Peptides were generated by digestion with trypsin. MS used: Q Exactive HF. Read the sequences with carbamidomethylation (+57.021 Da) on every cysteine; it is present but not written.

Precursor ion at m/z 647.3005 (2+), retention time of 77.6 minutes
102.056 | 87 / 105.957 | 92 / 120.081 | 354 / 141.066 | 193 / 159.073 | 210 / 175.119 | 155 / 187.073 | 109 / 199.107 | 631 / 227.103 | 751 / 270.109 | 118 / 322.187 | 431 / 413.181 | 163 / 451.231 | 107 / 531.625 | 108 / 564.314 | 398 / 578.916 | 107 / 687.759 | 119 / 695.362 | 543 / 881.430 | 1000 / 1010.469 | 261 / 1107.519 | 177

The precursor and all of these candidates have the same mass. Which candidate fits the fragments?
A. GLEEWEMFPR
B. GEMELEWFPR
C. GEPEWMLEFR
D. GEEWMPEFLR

Option C. The matched b and y ions number 1 for A, 3 for B, 9 for C and 4 for D.

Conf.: 0.99
Peak annotations: 102.056 = immonium E; 120.081 = immonium F; 175.119 = y1; 187.073 = b2; 199.107 = int. EP-CO; 227.103 = int. EP; 322.187 = y2; 413.181 = int. PEW; 451.231 = y3; 564.314 = y4; 695.362 = y5; 881.430 = y6; 1010.469 = y7; 1107.519 = y8